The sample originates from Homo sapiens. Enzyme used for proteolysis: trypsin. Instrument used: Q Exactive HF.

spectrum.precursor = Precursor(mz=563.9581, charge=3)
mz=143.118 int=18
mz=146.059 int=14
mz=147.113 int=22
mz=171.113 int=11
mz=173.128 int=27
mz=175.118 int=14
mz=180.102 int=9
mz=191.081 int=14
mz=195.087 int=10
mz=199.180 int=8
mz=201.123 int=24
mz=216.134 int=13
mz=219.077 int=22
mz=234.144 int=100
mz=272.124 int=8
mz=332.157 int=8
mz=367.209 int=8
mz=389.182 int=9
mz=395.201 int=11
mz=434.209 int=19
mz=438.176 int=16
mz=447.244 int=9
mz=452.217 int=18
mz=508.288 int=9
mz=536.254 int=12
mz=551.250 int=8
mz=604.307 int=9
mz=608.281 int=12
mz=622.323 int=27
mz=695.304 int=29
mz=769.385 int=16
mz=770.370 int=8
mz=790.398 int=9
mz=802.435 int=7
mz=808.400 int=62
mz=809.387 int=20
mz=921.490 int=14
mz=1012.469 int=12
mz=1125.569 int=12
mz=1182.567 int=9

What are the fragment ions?
y1+ +K (147.113) | y2+ +S (234.144) | y3+ +W[Dioxidation] (452.217) | y5+ +GI (622.323) | y6+ +F (769.385) | y10+ (1182.567) | b2+ +LS (201.123) | b5+ +GLH (508.288) | b8+ +GQD (808.400) | b9+ +L (921.490) | b11+ +FG (1125.569) | y2-H2O+ (216.134) | y3-H2O+ (434.209) | y5-H2O+ (604.307) | b8-H2O+ (790.398) | a2+ (173.128) | int GL-CO (143.118) | int GL (171.113) | int HG (195.087) | int GIW[Dioxidation] (389.182) | int SGLH (395.201) | int HGQD (438.176) | int FGIW[Dioxidation] (536.254)

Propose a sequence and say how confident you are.
LSGLHGQDLFGIW[Dioxidation]SK, probability 90%

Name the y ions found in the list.
y1, y2, y3, y5, y6 and y10.

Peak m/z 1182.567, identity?
The peak at m/z 1182.567 belongs to y10+, i.e. the last 10 residues (GQDLFGIWSK), charge 1+.